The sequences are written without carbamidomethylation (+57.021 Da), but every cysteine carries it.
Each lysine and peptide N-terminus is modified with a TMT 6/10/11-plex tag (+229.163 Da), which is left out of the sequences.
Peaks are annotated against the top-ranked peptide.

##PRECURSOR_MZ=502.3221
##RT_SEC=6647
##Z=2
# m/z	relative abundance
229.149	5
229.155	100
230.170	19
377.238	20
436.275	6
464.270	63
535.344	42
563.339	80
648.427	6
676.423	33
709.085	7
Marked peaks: y2 = 229.155, b1 = 377.238, b2 = 464.270, b3 = 563.339, b4 = 676.423, a2 = 436.275, a3 = 535.344, a4 = 648.427, tag ion = 230.170
Leading candidate: FSVLVPL (confidence 99%)
Mods: only the fixed ones | Chemical formula: C47[13C]4H83N8[15N]O11 | Calculated mass: 1002.6317 Da | Matched intensity: 97% | Backbone bonds with an ion: 5 of 6 | Taxon: Mus musculus | Observed mass: 1002.630 Da | Residues the ladder does not order: P6-L7

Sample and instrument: The sample material stems from Mus musculus. Sample conditions: material: liver. Proteolysis: trypsin. Acquisition was done on Q Exactive HF.